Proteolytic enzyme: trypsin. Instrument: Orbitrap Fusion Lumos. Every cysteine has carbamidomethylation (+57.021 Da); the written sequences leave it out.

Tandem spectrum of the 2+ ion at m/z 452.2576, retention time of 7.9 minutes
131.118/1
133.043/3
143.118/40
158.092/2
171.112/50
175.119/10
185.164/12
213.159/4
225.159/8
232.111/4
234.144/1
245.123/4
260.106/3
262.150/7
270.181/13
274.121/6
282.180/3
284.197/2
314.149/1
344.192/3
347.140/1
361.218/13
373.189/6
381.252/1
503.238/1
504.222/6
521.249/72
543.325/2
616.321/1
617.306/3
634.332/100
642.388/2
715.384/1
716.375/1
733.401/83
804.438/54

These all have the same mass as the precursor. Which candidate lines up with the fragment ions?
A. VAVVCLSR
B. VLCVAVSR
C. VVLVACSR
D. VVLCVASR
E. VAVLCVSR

Best fit: E
Count of matched b and y ions: 7 for A, 6 for B, 3 for C, 3 for D and 9 for E.

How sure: high, 99%
Identified fragments: imm(C(cam)) at 133.043; a2 at 143.118; y1-NH3 at 158.092; b2 at 171.112; y1 at 175.119; int. VL-CO at 185.164; int. VL at 213.159; int. CV-CO at 232.111; y2-NH3 at 245.123; int. CV at 260.106; y2 at 262.150; b3 at 270.181; int. LC at 274.121; int. AVL at 284.197; y3-NH3 at 344.192; int. CVS at 347.140; y3 at 361.218; int. VLC at 373.189; y4-H2O at 503.238; y4-NH3 at 504.222; y4 at 521.249; y5-H2O at 616.321; y5-NH3 at 617.306; y5 at 634.332; y6-H2O at 715.384; y6-NH3 at 716.375; y6 at 733.401; y7 at 804.438